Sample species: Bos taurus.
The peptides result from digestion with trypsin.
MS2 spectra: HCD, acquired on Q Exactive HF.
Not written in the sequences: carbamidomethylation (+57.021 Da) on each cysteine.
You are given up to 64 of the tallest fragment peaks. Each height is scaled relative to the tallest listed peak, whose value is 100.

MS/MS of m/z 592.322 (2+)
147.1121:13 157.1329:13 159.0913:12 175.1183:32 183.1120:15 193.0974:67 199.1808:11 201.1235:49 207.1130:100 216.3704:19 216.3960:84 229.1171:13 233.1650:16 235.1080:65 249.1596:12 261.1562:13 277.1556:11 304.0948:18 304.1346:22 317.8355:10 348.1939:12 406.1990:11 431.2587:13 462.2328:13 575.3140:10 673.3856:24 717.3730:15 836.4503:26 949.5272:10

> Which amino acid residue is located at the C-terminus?
Lysine (K).

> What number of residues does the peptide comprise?
10 amino acid residues.

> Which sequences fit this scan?
SFLYEIVANK, 99%

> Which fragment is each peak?
147.11 (y1+) | 261.16 (y2+) | 431.26 (y4+) | 673.39 (y6+) | 836.45 (y7+) | 949.53 (y8+) | 235.11 (b2+) | 348.19 (b3+) | 207.11 (a2+) | 406.20 (internal LYE)